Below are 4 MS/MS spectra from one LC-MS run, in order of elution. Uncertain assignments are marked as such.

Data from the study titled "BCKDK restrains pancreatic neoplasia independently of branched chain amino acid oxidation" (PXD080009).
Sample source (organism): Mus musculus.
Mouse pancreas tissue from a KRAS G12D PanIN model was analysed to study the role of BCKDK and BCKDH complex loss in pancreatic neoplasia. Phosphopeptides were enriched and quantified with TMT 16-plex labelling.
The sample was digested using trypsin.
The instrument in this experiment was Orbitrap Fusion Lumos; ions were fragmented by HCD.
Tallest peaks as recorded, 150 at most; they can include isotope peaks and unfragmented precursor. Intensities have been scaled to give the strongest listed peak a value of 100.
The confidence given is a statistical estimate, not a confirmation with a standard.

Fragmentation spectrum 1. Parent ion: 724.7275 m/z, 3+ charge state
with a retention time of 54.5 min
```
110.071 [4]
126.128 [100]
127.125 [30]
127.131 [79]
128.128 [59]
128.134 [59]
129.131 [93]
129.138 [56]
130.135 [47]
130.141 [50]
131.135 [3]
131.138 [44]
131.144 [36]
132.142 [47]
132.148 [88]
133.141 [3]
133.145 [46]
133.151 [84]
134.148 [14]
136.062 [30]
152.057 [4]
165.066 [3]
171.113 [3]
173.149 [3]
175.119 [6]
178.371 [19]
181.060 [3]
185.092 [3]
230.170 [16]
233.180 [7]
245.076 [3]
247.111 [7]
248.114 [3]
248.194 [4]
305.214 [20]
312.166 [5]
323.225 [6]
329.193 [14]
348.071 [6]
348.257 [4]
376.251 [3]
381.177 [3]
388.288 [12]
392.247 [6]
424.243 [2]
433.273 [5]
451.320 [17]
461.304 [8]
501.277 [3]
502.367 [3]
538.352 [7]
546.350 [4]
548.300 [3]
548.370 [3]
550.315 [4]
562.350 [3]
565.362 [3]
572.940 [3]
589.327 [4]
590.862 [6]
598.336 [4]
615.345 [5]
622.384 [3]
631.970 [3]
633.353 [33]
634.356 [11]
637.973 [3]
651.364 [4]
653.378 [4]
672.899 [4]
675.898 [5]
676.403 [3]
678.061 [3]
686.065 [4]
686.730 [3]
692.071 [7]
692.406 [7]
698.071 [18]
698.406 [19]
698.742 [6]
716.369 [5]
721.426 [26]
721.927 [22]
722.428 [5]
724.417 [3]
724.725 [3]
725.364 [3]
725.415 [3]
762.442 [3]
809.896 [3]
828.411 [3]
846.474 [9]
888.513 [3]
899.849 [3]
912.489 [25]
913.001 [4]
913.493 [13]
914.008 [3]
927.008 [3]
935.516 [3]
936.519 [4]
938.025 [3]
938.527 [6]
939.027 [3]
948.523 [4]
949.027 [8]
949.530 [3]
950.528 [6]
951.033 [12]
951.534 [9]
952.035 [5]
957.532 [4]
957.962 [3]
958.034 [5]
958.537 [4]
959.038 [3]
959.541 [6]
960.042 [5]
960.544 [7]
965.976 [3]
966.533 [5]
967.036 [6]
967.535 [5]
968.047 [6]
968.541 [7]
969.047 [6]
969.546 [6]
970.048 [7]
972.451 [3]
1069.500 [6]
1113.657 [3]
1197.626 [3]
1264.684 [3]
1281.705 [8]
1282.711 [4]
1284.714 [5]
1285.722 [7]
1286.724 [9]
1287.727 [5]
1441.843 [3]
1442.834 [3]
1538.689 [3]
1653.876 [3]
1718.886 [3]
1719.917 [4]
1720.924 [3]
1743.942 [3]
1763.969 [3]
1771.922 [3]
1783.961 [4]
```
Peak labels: 175.119 = y1, 329.193 = y3, 501.277 = y5, 716.369 = y7, 912.489 = y9, 672.899 = y10^2, 1441.843 = y11, 721.426 = y11^2, 392.247 = b1, 550.315 = b3, 312.166 = y3-17, 633.353 = b4-98, 1653.876 = b10-18, 692.071 = prec-98^3, 724.725 = prec^3, 305.214 = intact tag, 126.128 = reporter ion, 127.125 = reporter ion, 127.131 = reporter ion, 128.128 = reporter ion, 128.134 = reporter ion, 129.131 = reporter ion, 129.138 = reporter ion, 130.135 = reporter ion, 130.141 = reporter ion, 131.135 = reporter ion, 131.138 = reporter ion, 131.144 = reporter ion, 132.142 = reporter ion, 132.148 = reporter ion, 133.141 = reporter ion, 133.145 = reporter ion, 133.151 = reporter ion, 134.148 = reporter ion, 634.356 = b4-98+i, 692.406 = prec-98^3+i, 721.927 = y11^2+i, 722.428 = y11^2+2i, 913.493 = y9+i, 1442.834 = y11+i
Best hit: (tmtpro)-SGTT(ph)PK(tmtpro)PVTNATPGR [0.98]
Modified residues: a TMTpro tag on the N-terminus, phosphorylation on T4 and a TMTpro tag on K6
Precursor error: +0.5 ppm
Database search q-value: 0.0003

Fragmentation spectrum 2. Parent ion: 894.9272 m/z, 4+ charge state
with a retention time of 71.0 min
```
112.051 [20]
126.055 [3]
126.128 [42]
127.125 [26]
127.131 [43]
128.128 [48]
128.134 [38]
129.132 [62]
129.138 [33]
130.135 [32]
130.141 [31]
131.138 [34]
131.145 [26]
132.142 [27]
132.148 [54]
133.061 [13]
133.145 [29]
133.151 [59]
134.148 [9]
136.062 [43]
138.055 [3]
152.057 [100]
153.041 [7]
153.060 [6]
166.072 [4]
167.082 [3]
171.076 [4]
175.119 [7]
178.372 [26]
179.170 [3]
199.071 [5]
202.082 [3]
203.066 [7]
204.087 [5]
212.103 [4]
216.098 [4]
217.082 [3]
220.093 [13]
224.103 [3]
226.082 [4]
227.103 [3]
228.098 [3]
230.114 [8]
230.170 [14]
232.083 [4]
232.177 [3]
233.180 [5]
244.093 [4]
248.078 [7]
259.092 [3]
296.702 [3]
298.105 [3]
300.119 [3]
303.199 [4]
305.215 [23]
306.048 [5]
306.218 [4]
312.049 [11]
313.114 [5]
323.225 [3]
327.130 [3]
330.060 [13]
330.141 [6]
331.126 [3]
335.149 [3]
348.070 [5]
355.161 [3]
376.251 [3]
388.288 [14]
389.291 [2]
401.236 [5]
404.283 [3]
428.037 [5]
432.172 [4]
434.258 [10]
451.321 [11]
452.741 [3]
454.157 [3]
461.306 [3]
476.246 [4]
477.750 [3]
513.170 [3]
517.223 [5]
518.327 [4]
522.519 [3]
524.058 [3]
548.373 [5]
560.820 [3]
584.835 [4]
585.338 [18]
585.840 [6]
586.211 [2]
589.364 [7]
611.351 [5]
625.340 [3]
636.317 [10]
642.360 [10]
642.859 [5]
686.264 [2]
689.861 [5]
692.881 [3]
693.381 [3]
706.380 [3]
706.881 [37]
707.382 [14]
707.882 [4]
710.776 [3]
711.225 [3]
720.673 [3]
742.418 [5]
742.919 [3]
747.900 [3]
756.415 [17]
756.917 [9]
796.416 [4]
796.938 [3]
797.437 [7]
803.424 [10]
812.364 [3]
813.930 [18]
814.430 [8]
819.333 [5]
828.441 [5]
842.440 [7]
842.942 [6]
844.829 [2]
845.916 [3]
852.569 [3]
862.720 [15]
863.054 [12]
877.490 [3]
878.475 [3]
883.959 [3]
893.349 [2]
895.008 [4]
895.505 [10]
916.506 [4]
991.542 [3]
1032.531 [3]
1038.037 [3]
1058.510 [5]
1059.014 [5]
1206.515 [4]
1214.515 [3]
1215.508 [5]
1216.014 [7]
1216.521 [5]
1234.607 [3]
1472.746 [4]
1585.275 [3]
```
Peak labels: 220.093 = y2, 434.258 = b1, 636.317 = b3, 585.338 = b5^2, 642.360 = b6^2, 706.881 = b7^2, 756.415 = b8^2, 202.082 = y2-18, 203.066 = y2-17, 330.141 = y3-18, 331.126 = y3-17, 432.172 = y4-17, 747.900 = b8-17^2, 883.959 = b11-17^2, 305.215 = intact tag, 126.128 = reporter ion, 127.125 = reporter ion, 127.131 = reporter ion, 128.128 = reporter ion, 128.134 = reporter ion, 129.132 = reporter ion, 129.138 = reporter ion, 130.135 = reporter ion, 130.141 = reporter ion, 131.138 = reporter ion, 131.145 = reporter ion, 132.142 = reporter ion, 132.148 = reporter ion, 133.145 = reporter ion, 133.151 = reporter ion, 134.148 = reporter ion, 306.218 = intact tag+i, 585.840 = b5^2+i, 642.859 = b6^2+i, 707.382 = b7^2+i, 707.882 = b7^2+2i, 756.917 = b8^2+i
Best hit: (tmtpro)-ESDTK(tmtpro)NEVNGTSEDIK(tmtpro)S(ph)EGDTQSN [0.45]; (tmtpro)-ESDTK(tmtpro)NEVNGTS(ph)EDIK(tmtpro)SEGDTQSN [0.25]; (tmtpro)-ESDTK(tmtpro)NEVNGT(ph)SEDIK(tmtpro)SEGDTQSN [0.15]

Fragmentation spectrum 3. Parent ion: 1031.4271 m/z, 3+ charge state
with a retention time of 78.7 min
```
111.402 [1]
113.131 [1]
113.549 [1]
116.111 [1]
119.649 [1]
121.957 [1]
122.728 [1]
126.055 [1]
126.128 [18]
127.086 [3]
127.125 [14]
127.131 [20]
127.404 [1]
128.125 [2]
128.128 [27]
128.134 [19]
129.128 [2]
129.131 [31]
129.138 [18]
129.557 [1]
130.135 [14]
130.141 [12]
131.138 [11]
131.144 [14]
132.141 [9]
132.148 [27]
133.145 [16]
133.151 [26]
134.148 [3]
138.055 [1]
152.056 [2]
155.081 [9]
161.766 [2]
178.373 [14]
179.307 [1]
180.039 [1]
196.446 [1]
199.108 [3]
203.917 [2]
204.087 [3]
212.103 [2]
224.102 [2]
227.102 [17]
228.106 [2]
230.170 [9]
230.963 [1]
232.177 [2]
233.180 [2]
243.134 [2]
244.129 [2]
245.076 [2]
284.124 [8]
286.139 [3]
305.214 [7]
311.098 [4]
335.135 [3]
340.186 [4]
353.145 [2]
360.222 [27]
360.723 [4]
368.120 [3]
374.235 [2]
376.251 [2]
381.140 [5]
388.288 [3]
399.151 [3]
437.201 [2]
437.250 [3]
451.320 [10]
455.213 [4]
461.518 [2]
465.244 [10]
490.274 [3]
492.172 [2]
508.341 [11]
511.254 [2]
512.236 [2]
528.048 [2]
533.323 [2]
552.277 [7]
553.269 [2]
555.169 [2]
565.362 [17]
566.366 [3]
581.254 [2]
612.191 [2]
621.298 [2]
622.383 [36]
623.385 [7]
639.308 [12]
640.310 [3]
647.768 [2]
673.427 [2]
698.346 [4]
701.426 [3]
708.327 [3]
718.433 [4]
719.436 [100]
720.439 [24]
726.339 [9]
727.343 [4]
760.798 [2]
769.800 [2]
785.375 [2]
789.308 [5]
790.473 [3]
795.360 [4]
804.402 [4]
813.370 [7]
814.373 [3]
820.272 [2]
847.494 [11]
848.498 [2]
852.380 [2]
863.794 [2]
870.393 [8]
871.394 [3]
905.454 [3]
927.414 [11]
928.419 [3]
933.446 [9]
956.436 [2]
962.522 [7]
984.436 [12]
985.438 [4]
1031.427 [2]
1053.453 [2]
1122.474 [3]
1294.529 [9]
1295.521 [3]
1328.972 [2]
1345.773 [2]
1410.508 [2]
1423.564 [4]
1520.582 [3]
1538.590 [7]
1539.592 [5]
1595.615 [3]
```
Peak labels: 451.320 = y1, 508.341 = y2, 565.362 = y3, 622.383 = y4, 719.436 = y5, 360.222 = y5^2, 790.473 = y6, 847.494 = y7, 962.522 = y8, 465.244 = b1, 552.277 = b2, 639.308 = b3, 726.339 = b4, 813.370 = b5, 870.393 = b6, 927.414 = b7, 984.436 = b8, 621.298 = b3-18, 708.327 = b4-18, 795.360 = b5-18, 852.380 = b6-18, 1053.453 = b9-98, 437.250 = a1, 698.346 = a4, 785.375 = a5, 956.436 = a8, 1031.427 = prec^3, 127.086 = internal GP-28, 155.081 = internal GP, 199.108 = internal PE-28, 212.103 = internal PGG, 227.102 = internal PE, 243.134 = internal EL, 245.076 = internal DE, 284.124 = internal GPE, 286.139 = internal LDG, 340.186 = internal PEL, 399.151 = internal EDGP, 455.213 = internal PELD, 512.236 = internal PELDG, 305.214 = intact tag, 126.128 = reporter ion, 127.125 = reporter ion, 127.131 = reporter ion, 128.125 = reporter ion, 128.128 = reporter ion, 128.134 = reporter ion, 129.128 = reporter ion, 129.131 = reporter ion, 129.138 = reporter ion, 130.135 = reporter ion, 130.141 = reporter ion, 131.138 = reporter ion, 131.144 = reporter ion, 132.141 = reporter ion, 132.148 = reporter ion, 133.145 = reporter ion, 133.151 = reporter ion, 134.148 = reporter ion, 228.106 = internal PE+i, 360.723 = y5^2+i, 566.366 = y3+i, 623.385 = y4+i, 640.310 = b3+i, 720.439 = y5+i, 727.343 = b4+i, 814.373 = b5+i, 848.498 = y7+i, 871.394 = b6+i, 928.419 = b7+i, 985.438 = b8+i
Best hit: (tmtpro)-C(cam)SSSSGGGS(ph)S(ph)GDEDGPELDGAPGGGK(tmtpro) [0.99]
Modified residues: a TMTpro tag on the N-terminus, carbamidomethylation on C1, phosphorylation on S9, phosphorylation on S10 and a TMTpro tag on K26
Precursor error: -0.6 ppm
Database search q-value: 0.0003

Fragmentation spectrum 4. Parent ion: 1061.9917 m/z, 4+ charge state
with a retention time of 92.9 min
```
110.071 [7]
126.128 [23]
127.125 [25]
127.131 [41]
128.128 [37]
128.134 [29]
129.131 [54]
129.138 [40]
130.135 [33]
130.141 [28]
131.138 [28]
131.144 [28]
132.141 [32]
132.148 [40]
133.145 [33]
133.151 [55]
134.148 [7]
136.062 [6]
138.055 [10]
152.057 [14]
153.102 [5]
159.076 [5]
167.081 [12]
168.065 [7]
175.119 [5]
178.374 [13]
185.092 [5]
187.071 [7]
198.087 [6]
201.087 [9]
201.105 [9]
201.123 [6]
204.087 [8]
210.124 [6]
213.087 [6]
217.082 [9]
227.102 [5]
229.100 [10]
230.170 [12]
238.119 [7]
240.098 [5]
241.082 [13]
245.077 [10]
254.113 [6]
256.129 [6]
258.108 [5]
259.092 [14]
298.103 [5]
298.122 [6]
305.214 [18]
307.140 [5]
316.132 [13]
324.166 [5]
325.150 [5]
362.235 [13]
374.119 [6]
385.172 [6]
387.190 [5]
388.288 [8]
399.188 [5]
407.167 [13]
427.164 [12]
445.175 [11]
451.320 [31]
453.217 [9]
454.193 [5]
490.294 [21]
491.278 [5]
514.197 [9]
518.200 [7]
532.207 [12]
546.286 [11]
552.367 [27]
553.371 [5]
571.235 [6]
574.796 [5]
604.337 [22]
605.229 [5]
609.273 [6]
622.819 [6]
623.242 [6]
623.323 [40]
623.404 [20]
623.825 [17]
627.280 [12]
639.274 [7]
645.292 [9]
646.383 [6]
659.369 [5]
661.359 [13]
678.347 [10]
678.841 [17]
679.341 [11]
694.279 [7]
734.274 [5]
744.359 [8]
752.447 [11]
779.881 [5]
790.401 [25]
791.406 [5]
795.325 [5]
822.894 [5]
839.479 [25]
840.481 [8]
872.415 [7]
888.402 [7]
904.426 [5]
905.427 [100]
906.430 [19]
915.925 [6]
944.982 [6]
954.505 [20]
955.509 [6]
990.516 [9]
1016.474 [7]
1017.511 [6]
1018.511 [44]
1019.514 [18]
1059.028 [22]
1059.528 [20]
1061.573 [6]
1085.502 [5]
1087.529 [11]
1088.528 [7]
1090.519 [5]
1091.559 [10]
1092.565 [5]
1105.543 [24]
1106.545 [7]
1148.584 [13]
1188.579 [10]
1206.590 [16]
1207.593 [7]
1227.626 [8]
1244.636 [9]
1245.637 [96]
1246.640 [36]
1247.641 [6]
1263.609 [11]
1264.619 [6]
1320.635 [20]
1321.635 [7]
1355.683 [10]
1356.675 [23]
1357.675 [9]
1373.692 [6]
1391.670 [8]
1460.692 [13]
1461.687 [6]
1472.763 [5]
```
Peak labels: 451.320 = y1, 552.367 = y2, 623.404 = y3, 752.447 = y4, 839.479 = y5, 954.505 = y6, 1091.559 = y7, 546.286 = y7^2, 1148.584 = y8, 574.796 = y8^2, 1245.637 = y9, 623.323 = y9^2, 1373.692 = y10, 1472.763 = y11, 944.982 = y15^2, 1059.028 = y17^2, 362.235 = b1, 490.294 = b2, 604.337 = b3, 661.359 = b4, 790.401 = b5, 905.427 = b6, 1018.511 = b7, 1105.543 = b8, 1206.590 = b9, 1263.609 = b10, 1320.635 = b11, 1391.670 = b12, 1227.626 = y9-18, 1355.683 = y10-18, 1356.675 = y10-17, 678.347 = y10-18^2, 678.841 = y10-17^2, 888.402 = b6-17, 1087.529 = b8-18, 1188.579 = b9-18, 1460.692 = b13-98, 990.516 = a7, 159.076 = internal TG, 167.081 = internal PS-18, 185.092 = internal PS, 187.071 = internal GE, 201.087 = internal AE, 201.105 = internal PM-28, 201.123 = internal LS, 217.082 = internal SE, 227.102 = internal EP, 229.100 = internal PM, 238.119 = internal PSA-18, 240.098 = internal AEG-18, 245.077 = internal ED, 256.129 = internal PSA, 258.108 = internal AEG, 298.122 = internal PMS-18, 316.132 = internal PMS, 385.172 = internal PSAE, 407.167 = internal PGHD, 445.175 = internal EPMS, 532.207 = internal PMSES, 571.235 = internal PSAEGE, 623.242 = internal PGHDSE, 645.292 = internal PMSESL, 110.071 = imm(H), 305.214 = intact tag, 126.128 = reporter ion, 127.125 = reporter ion, 127.131 = reporter ion, 128.128 = reporter ion, 128.134 = reporter ion, 129.131 = reporter ion, 129.138 = reporter ion, 130.135 = reporter ion, 130.141 = reporter ion, 131.138 = reporter ion, 131.144 = reporter ion, 132.141 = reporter ion, 132.148 = reporter ion, 133.145 = reporter ion, 133.151 = reporter ion, 134.148 = reporter ion, 553.371 = y2+i, 623.825 = y9^2+i, 679.341 = y10-17^2+i, 791.406 = b5+i, 840.481 = y5+i, 906.430 = b6+i, 955.509 = y6+i, 1019.514 = b7+i, 1059.528 = y17^2+i, 1088.528 = b8-18+i, 1092.565 = y7+i, 1106.545 = b8+i, 1207.593 = b9+i, 1246.640 = y9+i, 1247.641 = y9+2i, 1264.619 = b10+i, 1321.635 = b11+i, 1357.675 = y10-17+i, 1461.687 = b13-98+i
Best hit: (tmtpro)-GQNGEDLSTGGAS(ph)PSAEGEPMSESLVQPGHDSEATK(tmtpro) [0.85]; (tmtpro)-GQNGEDLSTGGASPS(ph)AEGEPMSESLVQPGHDSEATK(tmtpro) [0.10]
Modified residues: a TMTpro tag on the N-terminus, phosphorylation on S13 and a TMTpro tag on K36
Precursor error: +0.6 ppm
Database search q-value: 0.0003